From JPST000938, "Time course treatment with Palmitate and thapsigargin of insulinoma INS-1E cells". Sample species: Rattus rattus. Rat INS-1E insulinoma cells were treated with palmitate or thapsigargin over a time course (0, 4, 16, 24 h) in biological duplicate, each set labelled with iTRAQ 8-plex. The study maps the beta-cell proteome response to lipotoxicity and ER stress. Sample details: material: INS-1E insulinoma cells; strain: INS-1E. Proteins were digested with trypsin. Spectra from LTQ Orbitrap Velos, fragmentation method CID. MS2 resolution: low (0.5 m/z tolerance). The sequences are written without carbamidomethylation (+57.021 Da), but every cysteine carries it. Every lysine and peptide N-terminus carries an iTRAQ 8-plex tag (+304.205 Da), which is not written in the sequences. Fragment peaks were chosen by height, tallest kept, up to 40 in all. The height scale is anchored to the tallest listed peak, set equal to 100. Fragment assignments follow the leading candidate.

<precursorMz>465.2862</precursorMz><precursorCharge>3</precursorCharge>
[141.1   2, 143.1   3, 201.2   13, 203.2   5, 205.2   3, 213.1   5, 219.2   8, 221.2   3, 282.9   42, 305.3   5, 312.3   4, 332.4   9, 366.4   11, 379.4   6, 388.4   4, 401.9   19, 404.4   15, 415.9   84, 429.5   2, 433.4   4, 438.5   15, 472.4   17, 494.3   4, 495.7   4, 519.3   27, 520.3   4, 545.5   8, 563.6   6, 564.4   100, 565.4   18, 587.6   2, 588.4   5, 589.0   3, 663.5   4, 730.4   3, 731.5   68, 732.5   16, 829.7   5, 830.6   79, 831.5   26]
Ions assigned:
* 564.4 = y(2)
* 282.9 = y(2) 2+
* 663.5 = y(3)
* 332.4 = y(3) 2+
* 438.5 = y(5) 2+
* 404.4 = b(1)
* 519.3 = b(2)
* 731.5 = b(4)
* 366.4 = b(4) 2+
* 830.6 = b(5)
* 415.9 = b(5) 2+
* 472.4 = b(6) 2+
* 433.4 = y(1)-H2O
* 429.5 = y(5)-H2O 2+
* 588.4 = a(3)
* 520.3 = b(2) iso1
* 565.4 = y(2) iso1
* 732.5 = b(4) iso1
* 831.5 = b(5) iso1
Best hit: VDPDVLK, 0.90
Modifications: only the fixed ones
Molecular formula: C49[13C]14H108N14[15N]2O18
Calculated mass: 1392.8438 Da
Intensity explained: 83%
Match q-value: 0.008
Source protein: Protein BTG3 (Btg3, O88677)
Residues: 68-74
Precursor neutral mass: 1392.837 Da
Residues the ladder does not order: P3-D4